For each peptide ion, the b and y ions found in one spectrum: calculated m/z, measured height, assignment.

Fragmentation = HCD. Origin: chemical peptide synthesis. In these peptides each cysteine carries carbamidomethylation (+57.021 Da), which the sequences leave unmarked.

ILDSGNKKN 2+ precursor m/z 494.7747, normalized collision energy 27
ion at 133.061, 11.4 "y1"
ion at 227.175, 47.1 "b2"
ion at 261.156, 6.7 "y2"
ion at 324.177, 5.7 "y6^2+"
ion at 342.202, 11.5 "b3"
ion at 364.701, 4.3 "b7^2+"
ion at 381.691, 20.9 "y7^2+"
ion at 389.251, 3.5 "y3"
ion at 428.748, 5.9 "b8^2+"
ion at 429.234, 6.9 "b4"
ion at 438.233, 48.1 "y8^2+"
ion at 560.315, 10.3 "y5"
ion at 647.347, 27.1 "y6"
ion at 728.394, 5.0 "b7"
ion at 762.374, 100.0 "y7"
ion at 856.489, 7.1 "b8"
ion at 875.458, 20.2 "y8"

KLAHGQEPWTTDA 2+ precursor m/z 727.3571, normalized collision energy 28
ion at 205.082, 31.6 "y2"
ion at 306.130, 30.5 "y3"
ion at 313.223, 12.9 "b3"
ion at 407.177, 23.5 "y4"
ion at 431.233, 26.1 "b8^2+"
ion at 450.282, 33.1 "b4"
ion at 524.272, 43.5 "b9^2+"
ion at 574.796, 76.7 "b10^2+"
ion at 593.257, 5.9 "y5"
ion at 625.320, 25.5 "b11^2+"
ion at 635.362, 17.2 "b6"
ion at 682.833, 87.2 "b12^2+"
ion at 690.309, 55.9 "y6"
ion at 764.405, 100.0 "b7"
ion at 861.458, 12.1 "b8"
ion at 1047.537, 63.7 "b9"
ion at 1141.491, 5.6 "y10"
ion at 1148.585, 28.1 "b10"
ion at 1249.632, 4.5 "b11"

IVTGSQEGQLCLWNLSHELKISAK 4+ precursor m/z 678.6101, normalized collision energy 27
ion at 147.113, 3.0 "y1"
ion at 213.160, 58.5 "b2"
ion at 218.150, 2.6 "y2"
ion at 305.182, 5.5 "y3"
ion at 314.207, 7.9 "b3"
ion at 371.229, 1.6 "b4"
ion at 418.266, 2.9 "y4"
ion at 458.261, 1.7 "b5"
ion at 463.277, 1.6 "y8^2+"
ion at 475.933, 2.2 "y12^3+"
ion at 506.793, 6.4 "y9^2+"
ion at 513.628, 2.9 "y13^3+"
ion at 546.361, 2.6 "y5"
ion at 563.335, 3.6 "y10^2+"
ion at 566.971, 10.2 "y14^3+"
ion at 586.320, 5.0 "b6"
ion at 604.666, 7.6 "y15^3+"
ion at 620.356, 17.2 "y11^2+"
ion at 647.352, 4.5 "y16^3+"
ion at 659.445, 2.7 "y6"
ion at 666.359, 4.5 "y17^3+"
ion at 709.374, 2.9 "y18^3+"
ion at 713.396, 42.4 "y12^2+"
ion at 715.362, 5.0 "b7"
ion at 752.060, 3.9 "y19^3+"
ion at 769.938, 35.3 "y13^2+"
ion at 772.384, 2.0 "b8"
ion at 781.070, 11.3 "y20^3+"
ion at 800.078, 10.4 "y21^3+"
ion at 833.760, 100.0 "y22^3+"
ion at 849.953, 70.6 "y14^2+"
ion at 866.783, 5.8 "y23^3+"
ion at 900.442, 11.2 "b9"
ion at 906.495, 45.8 "y15^2+"
ion at 925.547, 2.5 "y8"
ion at 970.525, 10.2 "y16^2+"
ion at 999.035, 35.8 "y17^2+"
ion at 1012.579, 4.7 "y9"
ion at 1013.526, 2.9 "b10"
ion at 1063.557, 27.8 "y18^2+"
ion at 1127.586, 4.3 "y19^2+"
ion at 1199.613, 3.3 "y21^2+"

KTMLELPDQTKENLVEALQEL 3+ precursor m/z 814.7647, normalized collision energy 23
ion at 132.102, 5.7 "y1"
ion at 261.145, 3.2 "y2"
ion at 389.203, 6.4 "y3"
ion at 702.367, 3.1 "y6"
ion at 716.401, 7.4 "b6"
ion at 764.887, 2.4 "b13^2+"
ion at 815.420, 100.0 "y14^2+"
ion at 821.429, 4.7 "b14^2+"
ion at 870.964, 10.2 "b15^2+"
ion at 928.481, 6.3 "b8"
ion at 935.485, 13.5 "b16^2+"
ion at 971.004, 23.3 "b17^2+"
ion at 985.010, 2.7 "y17^2+"
ion at 1027.546, 20.1 "b18^2+"
ion at 1091.575, 17.5 "b19^2+"
ion at 1156.096, 5.6 "b20^2+"

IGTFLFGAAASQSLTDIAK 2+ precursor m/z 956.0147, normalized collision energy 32
ion at 147.113, 18.2 "y1"
ion at 171.113, 8.8 "b2"
ion at 218.150, 25.8 "y2"
ion at 272.160, 38.3 "b3"
ion at 331.234, 11.6 "y3"
ion at 419.229, 62.7 "b4"
ion at 446.261, 22.0 "y4"
ion at 532.313, 13.9 "b5"
ion at 547.309, 33.0 "y5"
ion at 660.393, 13.1 "y6"
ion at 747.425, 34.2 "y7"
ion at 875.483, 12.3 "y8"
ion at 962.515, 43.5 "y9"
ion at 1033.552, 50.3 "y10"
ion at 1104.589, 59.8 "y11"
ion at 1175.627, 25.0 "y12"
ion at 1232.648, 100.0 "y13"
ion at 1379.717, 84.8 "y14"
ion at 1492.801, 15.5 "y15"

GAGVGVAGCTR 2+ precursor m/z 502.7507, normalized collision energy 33
ion at 129.066, 5.9 "b2"
ion at 175.119, 3.7 "y1"
ion at 186.087, 17.9 "b3"
ion at 276.167, 0.9 "y2"
ion at 285.156, 5.7 "b4"
ion at 342.177, 3.3 "b5"
ion at 493.219, 21.0 "y4"
ion at 564.256, 50.1 "y5"
ion at 663.324, 13.9 "y6"
ion at 720.346, 100.0 "y7"
ion at 819.414, 3.4 "y8"
ion at 876.436, 5.7 "y9"

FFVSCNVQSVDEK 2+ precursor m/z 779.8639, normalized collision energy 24
ion at 147.113, 5.2 "y1"
ion at 276.155, 9.7 "y2"
ion at 295.144, 94.5 "b2"
ion at 391.182, 22.5 "y3"
ion at 394.213, 18.1 "b3"
ion at 481.245, 5.3 "b4"
ion at 490.251, 5.7 "y4"
ion at 539.745, 3.9 "y9^2+"
ion at 577.283, 24.1 "y5"
ion at 583.261, 6.8 "y10^2+"
ion at 632.796, 22.3 "y11^2+"
ion at 641.275, 1.1 "b5"
ion at 705.341, 22.1 "y6"
ion at 706.330, 10.2 "y12^2+"
ion at 755.318, 3.2 "b6"
ion at 804.410, 9.2 "y7"
ion at 854.387, 7.1 "b7"
ion at 918.453, 19.4 "y8"
ion at 982.445, 3.7 "b8"
ion at 1069.477, 1.6 "b9"
ion at 1078.483, 25.5 "y9"
ion at 1165.515, 100.0 "y10"
ion at 1168.546, 1.4 "b10"
ion at 1264.584, 50.2 "y11"
ion at 1283.573, 2.1 "b11"
ion at 1411.652, 2.1 "y12"
ion at 1412.615, 1.9 "b12"

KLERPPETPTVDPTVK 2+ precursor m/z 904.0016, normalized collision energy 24
ion at 444.282, 100.0 "y4"
ion at 527.330, 7.7 "b4"
ion at 559.309, 6.0 "y5"
ion at 682.364, 8.5 "b12^2+"
ion at 781.415, 8.2 "b14^2+"
ion at 830.949, 29.0 "b15^2+"
ion at 839.954, 8.0 "y15^2+"
ion at 1248.695, 4.5 "b11"
ion at 1280.673, 6.5 "y12"
ion at 1363.722, 89.5 "b12"

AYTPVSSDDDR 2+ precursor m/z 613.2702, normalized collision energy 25
ion at 175.119, 2.5 "y1"
ion at 235.108, 38.6 "b2"
ion at 290.146, 10.9 "y2"
ion at 336.155, 34.5 "b3"
ion at 397.170, 1.0 "y7^2+"
ion at 405.173, 2.2 "y3"
ion at 433.208, 0.7 "b4"
ion at 445.696, 99.1 "y8^2+"
ion at 496.220, 62.0 "y9^2+"
ion at 520.200, 2.2 "y4"
ion at 532.277, 1.7 "b5"
ion at 607.232, 6.7 "y5"
ion at 619.309, 0.6 "b6"
ion at 694.264, 25.9 "y6"
ion at 793.332, 11.6 "y7"
ion at 890.385, 100.0 "y8"
ion at 991.433, 18.8 "y9"

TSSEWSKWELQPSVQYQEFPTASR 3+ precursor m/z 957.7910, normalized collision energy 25
ion at 175.119, 2.9 "y1"
ion at 189.087, 6.0 "b2"
ion at 262.151, 7.9 "y2"
ion at 266.148, 10.2 "y5^2+"
ion at 276.119, 0.5 "b3"
ion at 333.188, 4.8 "y3"
ion at 339.682, 0.7 "y6^2+"
ion at 405.162, 6.5 "b4"
ion at 434.236, 3.2 "y4"
ion at 468.233, 1.4 "y8^2+"
ion at 496.727, 0.8 "b8^2+"
ion at 531.289, 61.8 "y5"
ion at 549.764, 3.7 "y9^2+"
ion at 561.249, 4.6 "b9^2+"
ion at 591.241, 6.1 "b5"
ion at 613.794, 4.4 "y10^2+"
ion at 617.791, 6.8 "b10^2+"
ion at 663.328, 2.2 "y11^2+"
ion at 678.357, 30.2 "y6"
ion at 681.820, 13.5 "b11^2+"
ion at 730.346, 2.4 "b12^2+"
ion at 755.370, 100.0 "y13^2+"
ion at 773.862, 2.6 "b13^2+"
ion at 806.368, 5.5 "b7"
ion at 807.400, 30.7 "y7"
ion at 819.400, 5.1 "y14^2+"
ion at 823.396, 2.9 "b14^2+"
ion at 887.426, 3.7 "b15^2+"
ion at 935.458, 32.9 "y8"
ion at 940.463, 1.4 "y16^2+"
ion at 968.957, 3.8 "b16^2+"
ion at 992.447, 6.3 "b8"
ion at 1032.987, 1.5 "b17^2+"
ion at 1033.503, 1.6 "y17^2+"
ion at 1097.550, 4.1 "y18^2+"
ion at 1098.521, 38.9 "y9"
ion at 1121.490, 14.1 "b9"
ion at 1141.066, 3.4 "y19^2+"
ion at 1171.042, 1.2 "b19^2+"
ion at 1226.580, 29.0 "y10"
ion at 1234.106, 2.0 "y20^2+"
ion at 1234.574, 20.4 "b10"
ion at 1298.627, 0.6 "y21^2+"
ion at 1325.648, 6.4 "y11"
ion at 1342.143, 2.1 "y22^2+"
ion at 1362.632, 43.4 "b11"
ion at 1412.680, 4.2 "y12"
ion at 1509.733, 31.8 "y13"
ion at 1546.717, 1.7 "b13"
ion at 1637.792, 0.8 "y14"
ion at 1645.786, 3.1 "b14"
ion at 1773.844, 1.1 "b15"

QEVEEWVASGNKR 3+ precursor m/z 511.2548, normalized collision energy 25
ion at 175.119, 2.5 "y1"
ion at 237.643, 0.8 "y4^2+"
ion at 258.108, 7.9 "b2"
ion at 281.159, 6.4 "y5^2+"
ion at 316.677, 22.2 "y6^2+"
ion at 357.177, 1.0 "b3"
ion at 366.212, 15.8 "y7^2+"
ion at 459.251, 31.7 "y8^2+"
ion at 474.278, 9.8 "y4"
ion at 486.219, 0.8 "b4"
ion at 523.773, 49.0 "y9^2+"
ion at 561.310, 29.1 "y5"
ion at 588.294, 100.0 "y10^2+"
ion at 615.262, 3.6 "b5"
ion at 632.347, 60.9 "y6"
ion at 637.828, 63.7 "y11^2+"
ion at 702.349, 6.6 "y12^2+"
ion at 731.416, 11.7 "y7"
ion at 801.341, 8.6 "b6"
ion at 900.410, 1.2 "b7"
ion at 917.495, 2.9 "y8"